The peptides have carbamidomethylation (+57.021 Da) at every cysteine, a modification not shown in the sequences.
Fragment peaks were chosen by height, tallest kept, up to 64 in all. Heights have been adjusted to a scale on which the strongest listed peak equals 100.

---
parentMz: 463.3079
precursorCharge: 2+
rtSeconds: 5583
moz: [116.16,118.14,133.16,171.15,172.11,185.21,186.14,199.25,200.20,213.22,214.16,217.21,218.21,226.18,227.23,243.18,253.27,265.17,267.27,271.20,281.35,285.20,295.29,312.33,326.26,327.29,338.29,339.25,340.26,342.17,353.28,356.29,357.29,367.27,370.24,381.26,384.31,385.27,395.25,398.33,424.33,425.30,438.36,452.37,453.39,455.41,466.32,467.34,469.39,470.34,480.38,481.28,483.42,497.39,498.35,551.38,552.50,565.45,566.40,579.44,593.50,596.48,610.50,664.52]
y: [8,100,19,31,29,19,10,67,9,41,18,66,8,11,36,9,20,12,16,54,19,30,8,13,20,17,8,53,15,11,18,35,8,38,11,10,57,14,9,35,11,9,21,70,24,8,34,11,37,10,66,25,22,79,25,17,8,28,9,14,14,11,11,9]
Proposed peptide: LLGNVLVVV
Confidence in the match: confident
Mods: none; Chemical formula: C44H80N10O11; Calculated monoisotopic mass: 924.6008 Da; Mass error: +0.5 ppm; Intensity explained: 27%; Cleavages seen: 6 of 8; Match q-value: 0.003; Peptide ends: one end was not made by the enzyme; Stretches of unproven order: G3-N4
Identified fragments:
- y(1)+, 118.14
- y(2)+, 217.21
- b(2)+, 227.23
- b(4)+, 398.33
- b(5)+, 497.39
- b(6)+, 610.50
- b(4)-NH3+, 381.26
- a(2)+, 199.25
- b(5)+ M+1, 498.35

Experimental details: Peptides were produced with trypsin as the protease. Fragmentation was done with HCD. Fragment m/z values are accurate only to about 0.5.